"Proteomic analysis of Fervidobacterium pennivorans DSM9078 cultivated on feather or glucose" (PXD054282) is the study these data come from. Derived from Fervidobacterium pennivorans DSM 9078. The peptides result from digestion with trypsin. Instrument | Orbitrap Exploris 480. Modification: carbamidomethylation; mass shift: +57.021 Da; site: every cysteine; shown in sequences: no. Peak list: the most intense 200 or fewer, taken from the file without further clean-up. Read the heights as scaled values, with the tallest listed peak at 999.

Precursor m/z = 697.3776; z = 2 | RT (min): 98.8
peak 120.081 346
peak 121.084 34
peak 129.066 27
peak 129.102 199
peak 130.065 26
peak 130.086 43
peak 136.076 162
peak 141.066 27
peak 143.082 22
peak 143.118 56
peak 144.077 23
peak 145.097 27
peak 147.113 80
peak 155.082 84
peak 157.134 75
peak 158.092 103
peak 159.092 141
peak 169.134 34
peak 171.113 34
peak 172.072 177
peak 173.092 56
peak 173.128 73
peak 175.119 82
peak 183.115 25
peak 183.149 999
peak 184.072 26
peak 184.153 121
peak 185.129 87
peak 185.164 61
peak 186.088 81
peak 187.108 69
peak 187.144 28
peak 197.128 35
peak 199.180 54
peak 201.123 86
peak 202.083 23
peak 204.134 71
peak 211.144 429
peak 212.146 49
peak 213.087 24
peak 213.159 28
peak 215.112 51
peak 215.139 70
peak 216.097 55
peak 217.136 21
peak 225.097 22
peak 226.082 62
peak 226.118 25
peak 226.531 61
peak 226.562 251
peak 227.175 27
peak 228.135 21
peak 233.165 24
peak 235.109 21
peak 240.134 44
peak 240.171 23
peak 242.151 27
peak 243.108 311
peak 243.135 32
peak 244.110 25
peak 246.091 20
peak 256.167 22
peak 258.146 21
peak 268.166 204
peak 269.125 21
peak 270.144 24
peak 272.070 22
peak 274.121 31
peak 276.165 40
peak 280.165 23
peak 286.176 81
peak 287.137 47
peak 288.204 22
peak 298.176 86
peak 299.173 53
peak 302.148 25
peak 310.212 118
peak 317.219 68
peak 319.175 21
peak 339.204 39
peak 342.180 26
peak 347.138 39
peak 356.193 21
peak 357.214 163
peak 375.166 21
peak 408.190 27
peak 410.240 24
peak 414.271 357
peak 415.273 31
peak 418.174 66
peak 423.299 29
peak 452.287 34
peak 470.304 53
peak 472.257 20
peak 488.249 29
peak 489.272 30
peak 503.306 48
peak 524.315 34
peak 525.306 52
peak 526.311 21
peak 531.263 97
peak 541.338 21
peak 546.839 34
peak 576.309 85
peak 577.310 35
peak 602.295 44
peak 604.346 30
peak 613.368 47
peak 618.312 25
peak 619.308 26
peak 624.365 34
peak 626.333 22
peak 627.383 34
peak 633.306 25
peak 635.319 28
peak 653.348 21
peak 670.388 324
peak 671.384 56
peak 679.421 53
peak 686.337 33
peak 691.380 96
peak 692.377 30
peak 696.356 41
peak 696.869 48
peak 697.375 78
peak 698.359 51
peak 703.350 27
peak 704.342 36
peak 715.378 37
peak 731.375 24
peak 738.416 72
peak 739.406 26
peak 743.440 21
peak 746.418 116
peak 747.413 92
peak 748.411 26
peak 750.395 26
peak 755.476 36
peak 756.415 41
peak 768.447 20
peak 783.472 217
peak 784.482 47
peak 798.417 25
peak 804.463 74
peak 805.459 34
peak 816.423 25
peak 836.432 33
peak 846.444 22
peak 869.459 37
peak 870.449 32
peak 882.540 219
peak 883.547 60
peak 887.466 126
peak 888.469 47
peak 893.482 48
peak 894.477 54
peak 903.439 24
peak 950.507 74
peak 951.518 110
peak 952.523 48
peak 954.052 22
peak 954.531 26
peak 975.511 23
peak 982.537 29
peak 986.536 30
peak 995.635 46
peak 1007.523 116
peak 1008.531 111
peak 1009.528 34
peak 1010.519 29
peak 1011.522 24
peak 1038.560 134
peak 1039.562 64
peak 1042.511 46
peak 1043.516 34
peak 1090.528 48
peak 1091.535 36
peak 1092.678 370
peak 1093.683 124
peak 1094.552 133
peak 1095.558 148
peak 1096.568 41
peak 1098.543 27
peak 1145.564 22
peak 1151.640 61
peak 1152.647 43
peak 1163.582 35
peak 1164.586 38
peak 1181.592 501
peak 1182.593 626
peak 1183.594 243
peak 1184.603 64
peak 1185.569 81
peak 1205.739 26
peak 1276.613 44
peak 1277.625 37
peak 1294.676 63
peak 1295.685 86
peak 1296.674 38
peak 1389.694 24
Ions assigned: 147.113 -> y1 | 204.134 -> y2 | 317.219 -> y3 | 503.306 -> y4 | 604.346 -> y5 | 691.380 -> y6 | 804.463 -> y7 | 951.518 -> y8 | 1038.560 -> y9 | 1151.640 -> y10 | 172.072 -> b2 | 243.108 -> b3 | 356.193 -> b4 | 129.102 -> y1-H2O | 130.086 -> y1-NH3 | 187.108 -> y2-NH3 | 225.097 -> b3-H2O | 226.082 -> b3-NH3 | 144.077 -> a2 | 215.112 -> a3 | 697.375 -> precursor(2+) | 120.081 -> F immonium | 159.092 -> W immonium | 121.084 -> F immonium isotope | 244.110 -> b3 isotope | 692.377 -> y6 isotope | 952.523 -> y8 isotope | 1039.562 -> y9 isotope | 1152.647 -> y10 isotope
Plausible peptides: {"NGALSFISTWIGK": 0.99}
Elemental formula: C65H100N16O18 | Calculated monoisotopic mass: 1392.7402 Da | Mass error: +0.4 ppm | Share of listed intensity explained: 18% | Backbone bonds with an ion: 11 of 12 | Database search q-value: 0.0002 | Protein: Transporter component (Ferpe_0830, H9UBQ3) | Measured neutral mass: 1392.741 Da | Residues whose order the peaks leave open: N1-G2